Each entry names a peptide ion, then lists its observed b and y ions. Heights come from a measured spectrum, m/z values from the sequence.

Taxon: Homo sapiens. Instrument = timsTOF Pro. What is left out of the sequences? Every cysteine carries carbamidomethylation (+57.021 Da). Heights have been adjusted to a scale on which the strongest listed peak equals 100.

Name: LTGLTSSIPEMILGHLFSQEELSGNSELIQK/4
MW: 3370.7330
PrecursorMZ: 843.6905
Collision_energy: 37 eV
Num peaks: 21
215.139 21 b2
272.160 25 b3
385.245 45 b4
388.255 100 y3
501.340 29 y4
630.382 37 y5
660.356 31 b7
717.414 34 y6
773.440 29 b8
775.916 39 b15(2+)
831.457 23 y7
832.458 42 b16(2+)
888.479 49 y8
949.508 21 b18(2+)
975.511 24 y9
1013.538 40 b19(2+)
1088.595 26 y10
1130.576 39 b11
1142.580 47 b21(2+)
1187.110 19 y21(2+)
1217.637 20 y11

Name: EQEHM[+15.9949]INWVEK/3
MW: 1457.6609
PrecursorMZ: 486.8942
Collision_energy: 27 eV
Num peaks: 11
276.155 79 y2
375.224 28 y3
524.210 61 b4
536.766 56 y8(2+)
561.303 89 y4
601.287 63 y9(2+)
671.245 39 b5
675.346 50 y5
784.329 56 b6
788.430 100 y6
935.466 40 y7

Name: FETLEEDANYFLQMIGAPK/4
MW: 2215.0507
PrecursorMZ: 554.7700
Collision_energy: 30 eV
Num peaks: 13
277.118 70 b2
378.166 51 b3
502.784 96 y9(2+)
616.349 32 y6
641.337 34 y11(2+)
676.855 80 y12(2+)
734.369 37 y13(2+)
744.407 92 y7
749.335 23 b6
857.491 56 y8
863.411 44 y15(2+)
1004.560 30 y9
1049.442 100 b9

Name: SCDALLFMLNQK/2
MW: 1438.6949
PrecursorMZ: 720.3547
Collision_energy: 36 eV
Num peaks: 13
363.097 100 b3
389.214 50 y3
434.134 34 b4
502.298 56 y4
547.218 35 b5
633.339 79 y5
660.302 50 b6
780.407 8 y6
807.371 47 b7
893.491 59 y7
1006.575 54 y8
1077.613 33 y9
1192.639 50 y10